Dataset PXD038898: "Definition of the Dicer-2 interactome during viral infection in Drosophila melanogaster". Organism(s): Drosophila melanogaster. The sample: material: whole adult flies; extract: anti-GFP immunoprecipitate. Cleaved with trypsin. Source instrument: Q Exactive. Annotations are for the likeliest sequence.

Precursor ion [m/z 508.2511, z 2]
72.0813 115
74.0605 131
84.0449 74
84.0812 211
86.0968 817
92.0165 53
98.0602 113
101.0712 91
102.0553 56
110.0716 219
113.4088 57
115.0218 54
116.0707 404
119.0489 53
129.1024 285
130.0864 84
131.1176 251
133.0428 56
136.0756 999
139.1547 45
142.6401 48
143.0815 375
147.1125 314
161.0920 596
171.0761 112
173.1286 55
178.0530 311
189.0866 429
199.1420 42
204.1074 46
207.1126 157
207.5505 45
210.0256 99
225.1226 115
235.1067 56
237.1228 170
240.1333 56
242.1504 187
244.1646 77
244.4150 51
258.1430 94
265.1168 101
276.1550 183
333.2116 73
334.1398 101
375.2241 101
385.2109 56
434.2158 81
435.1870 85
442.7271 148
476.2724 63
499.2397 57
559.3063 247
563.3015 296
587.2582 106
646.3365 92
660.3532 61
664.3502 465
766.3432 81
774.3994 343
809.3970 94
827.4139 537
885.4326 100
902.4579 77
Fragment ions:
ion	m/z
immonium V	72.0813
immonium T	74.0605
immonium E-H2O	84.0449
immonium K-NH3	84.0812
immonium E	102.0553
y1-H2O	129.1024
y1-NH3	130.0864
immonium Y	136.0756
y1	147.1125
a2	161.0920
b2-H2O	171.0761
b2	189.0866
TY-CO internal	237.1228
y2-H2O	258.1430
TY internal	265.1168
y2	276.1550
b3-H2O	334.1398
y3	375.2241
b4-H2O	435.1870
y4	476.2724
precursor-H2O(2+)	499.2397
y5	563.3015
y6-H2O	646.3365
y6	664.3502
y7-H2O	809.3970
y7	827.4139
Likeliest peptide: STYTSTVEK
Estimated confidence: secure, 99%
Modified residues: none
Molecular formula: C43H70N10O18
Calculated mass: 1014.4870 Da
Explained intensity: 52%
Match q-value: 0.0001